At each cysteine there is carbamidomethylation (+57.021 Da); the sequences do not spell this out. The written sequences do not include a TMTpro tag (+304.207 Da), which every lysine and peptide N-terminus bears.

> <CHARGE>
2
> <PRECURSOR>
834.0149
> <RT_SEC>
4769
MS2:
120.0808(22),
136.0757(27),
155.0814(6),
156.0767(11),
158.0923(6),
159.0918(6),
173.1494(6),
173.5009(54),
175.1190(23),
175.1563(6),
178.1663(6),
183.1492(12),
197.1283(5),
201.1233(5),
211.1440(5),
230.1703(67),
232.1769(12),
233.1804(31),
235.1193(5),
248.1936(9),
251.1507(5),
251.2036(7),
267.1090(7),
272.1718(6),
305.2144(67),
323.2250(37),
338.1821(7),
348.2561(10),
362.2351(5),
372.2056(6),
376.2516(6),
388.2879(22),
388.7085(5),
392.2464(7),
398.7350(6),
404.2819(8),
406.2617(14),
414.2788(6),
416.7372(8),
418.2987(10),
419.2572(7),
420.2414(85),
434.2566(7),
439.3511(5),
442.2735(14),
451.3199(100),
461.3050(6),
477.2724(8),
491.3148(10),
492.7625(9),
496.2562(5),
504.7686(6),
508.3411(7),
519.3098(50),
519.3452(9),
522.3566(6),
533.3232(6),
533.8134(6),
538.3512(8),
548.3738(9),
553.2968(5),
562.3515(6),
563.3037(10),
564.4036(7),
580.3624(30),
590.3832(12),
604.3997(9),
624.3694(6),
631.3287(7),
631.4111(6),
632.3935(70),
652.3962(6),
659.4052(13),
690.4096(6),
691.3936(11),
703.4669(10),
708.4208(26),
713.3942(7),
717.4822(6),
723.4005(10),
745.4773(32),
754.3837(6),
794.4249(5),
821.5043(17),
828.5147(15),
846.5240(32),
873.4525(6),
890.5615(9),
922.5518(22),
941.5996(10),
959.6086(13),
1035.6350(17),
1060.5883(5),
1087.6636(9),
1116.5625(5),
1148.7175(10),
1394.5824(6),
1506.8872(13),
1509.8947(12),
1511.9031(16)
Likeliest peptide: DVILTLQEK [almost certain, 99%]
Modifications: only the fixed ones; Molecular formula: C63[13C]14H133N13[15N]4O22; Calculated mass: 1666.0162 Da; Mass error: -0.6 ppm; Intensity explained: 45%; Bond coverage: 8 of 8; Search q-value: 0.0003; Protein match: FERM and PDZ domain-containing protein 4 (Frmpd4, A0A8I6ALA6); Protein's organism: Rattus norvegicus; Order not shown by the fragments: none
Assignments: intact tag 305.2144, a1 392.2464, b1 420.2414, y1 451.3199, a2 491.3148, b2 519.3098, y2-H2O 562.3515, y2 580.3624, a3 604.3997, b3 632.3935, y3-H2O 690.4096, y3-NH3 691.3936, y3 708.4208, a4 717.4822, b4 745.4773, y4 821.5043, b5-H2O 828.5147, b5 846.5240, y5 922.5518, b6-H2O 941.5996, b6 959.6086, y6 1035.6350, b7 1087.6636, y7 1148.7175

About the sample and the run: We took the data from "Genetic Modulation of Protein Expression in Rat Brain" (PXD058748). Source species: Rattus norvegicus. Conditions of this sample: material: whole brain. Enzyme used for proteolysis: trypsin. Fragmentation was carried out by HCD, with Orbitrap Fusion as the instrument.